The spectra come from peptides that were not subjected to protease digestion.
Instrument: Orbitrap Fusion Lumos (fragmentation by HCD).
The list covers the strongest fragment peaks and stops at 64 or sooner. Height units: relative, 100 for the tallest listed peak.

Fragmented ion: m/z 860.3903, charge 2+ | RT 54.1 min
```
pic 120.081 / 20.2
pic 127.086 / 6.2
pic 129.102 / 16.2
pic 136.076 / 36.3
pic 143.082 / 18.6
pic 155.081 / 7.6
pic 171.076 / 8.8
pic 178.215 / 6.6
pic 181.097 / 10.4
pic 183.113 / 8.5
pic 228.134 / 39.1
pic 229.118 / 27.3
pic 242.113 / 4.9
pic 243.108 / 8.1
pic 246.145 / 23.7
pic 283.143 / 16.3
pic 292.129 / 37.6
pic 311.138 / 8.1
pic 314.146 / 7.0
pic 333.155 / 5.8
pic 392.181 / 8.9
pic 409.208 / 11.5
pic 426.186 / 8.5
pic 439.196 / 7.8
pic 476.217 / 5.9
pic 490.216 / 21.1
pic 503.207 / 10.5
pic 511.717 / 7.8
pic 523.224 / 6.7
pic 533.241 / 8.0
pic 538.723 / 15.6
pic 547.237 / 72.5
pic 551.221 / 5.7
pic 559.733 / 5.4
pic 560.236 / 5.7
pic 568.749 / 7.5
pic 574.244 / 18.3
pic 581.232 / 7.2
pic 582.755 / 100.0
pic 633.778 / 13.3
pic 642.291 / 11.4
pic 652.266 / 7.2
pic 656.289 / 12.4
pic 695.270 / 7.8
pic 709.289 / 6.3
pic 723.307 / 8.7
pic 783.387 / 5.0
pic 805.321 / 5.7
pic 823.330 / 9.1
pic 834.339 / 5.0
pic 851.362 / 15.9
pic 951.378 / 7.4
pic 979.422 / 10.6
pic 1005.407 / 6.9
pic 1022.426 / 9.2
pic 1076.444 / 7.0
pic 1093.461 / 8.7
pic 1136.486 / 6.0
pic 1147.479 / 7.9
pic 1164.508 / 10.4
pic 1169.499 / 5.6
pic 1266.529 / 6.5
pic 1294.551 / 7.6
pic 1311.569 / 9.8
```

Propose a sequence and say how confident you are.
AAQHDEAQQNAFYQV
Posterior probability: 99%
Close rivals: none close

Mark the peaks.
120.081 is immonium F; 136.076 is immonium Y; 143.082 is b2; 228.134 is y2-H2O; 229.118 is y2-NH3; 243.108 is internal QN; 246.145 is y2; 283.143 is internal FY-CO; 292.129 is internal YQ; 311.138 is internal FY; 314.146 is internal QNA; 333.155 is internal NAF; 392.181 is y3-NH3; 409.208 is y3; 426.186 is b8(2+); 439.196 is internal FYQ; 490.216 is b9(2+); 523.224 is b5; 538.723 is b10-NH3(2+); 547.237 is b10(2+); 574.244 is b11-NH3(2+); 582.755 is b11(2+); 652.266 is b6; 656.289 is b12(2+); 723.307 is b7; 834.339 is b8-NH3; 851.362 is b8; 979.422 is b9; 1076.444 is b10-NH3; 1093.461 is b10; 1147.479 is b11-NH3; 1164.508 is b11; 1294.551 is b12-NH3; 1311.569 is b12

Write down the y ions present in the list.
y2 and y3.

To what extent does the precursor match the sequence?
The m/z calculates to 860.3897, so the error is +0.7 ppm.